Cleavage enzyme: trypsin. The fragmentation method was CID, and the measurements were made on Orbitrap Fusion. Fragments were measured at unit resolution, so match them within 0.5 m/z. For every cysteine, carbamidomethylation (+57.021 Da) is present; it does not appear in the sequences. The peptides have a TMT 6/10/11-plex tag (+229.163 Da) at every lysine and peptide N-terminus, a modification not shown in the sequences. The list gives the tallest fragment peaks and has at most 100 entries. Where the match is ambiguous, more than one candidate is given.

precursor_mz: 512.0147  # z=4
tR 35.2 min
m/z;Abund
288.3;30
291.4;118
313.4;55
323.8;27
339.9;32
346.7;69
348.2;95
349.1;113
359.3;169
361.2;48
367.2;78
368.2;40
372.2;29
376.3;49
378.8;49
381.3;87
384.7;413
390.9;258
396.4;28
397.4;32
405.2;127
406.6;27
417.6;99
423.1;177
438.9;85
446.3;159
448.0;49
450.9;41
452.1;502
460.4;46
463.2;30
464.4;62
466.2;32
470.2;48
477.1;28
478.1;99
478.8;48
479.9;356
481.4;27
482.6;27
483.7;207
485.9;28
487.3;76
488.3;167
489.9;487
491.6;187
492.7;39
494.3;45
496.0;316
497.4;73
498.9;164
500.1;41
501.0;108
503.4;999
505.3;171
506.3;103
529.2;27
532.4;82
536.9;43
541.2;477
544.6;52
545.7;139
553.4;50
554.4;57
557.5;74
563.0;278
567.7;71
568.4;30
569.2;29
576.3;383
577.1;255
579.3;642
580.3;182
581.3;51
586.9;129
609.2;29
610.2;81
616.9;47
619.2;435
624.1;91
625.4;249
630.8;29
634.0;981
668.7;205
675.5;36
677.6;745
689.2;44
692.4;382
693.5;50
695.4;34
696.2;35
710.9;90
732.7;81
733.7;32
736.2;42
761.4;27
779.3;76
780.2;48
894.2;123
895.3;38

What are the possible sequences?
YADLSDAANRNHEALR
Assignment confidence: 0.99

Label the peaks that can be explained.
288.3 is y2, 359.3 is y3, 384.7 is y10+++, 446.3 is b2-H2O, 452.1 is y12+++, 464.4 is b2, 488.3 is y4, 489.9 is y13+++, 505.3 is y8++, 541.2 is y9++, 579.3 is b3, 580.3 is b3 iso1, 625.4 is y5, 634.0 is y11++, 677.6 is y12++, 692.4 is b4, 693.5 is b4 iso1, 710.9 is b11++

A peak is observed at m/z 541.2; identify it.
The peak at m/z 541.2 belongs to y9++, i.e. the last 9 residues (ANRNHEALR), charge 2+.

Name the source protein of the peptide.
Peripherin (PRPH, P41219), residues 291 to 306.

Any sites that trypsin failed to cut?
The number of missed sites is 1: after R10.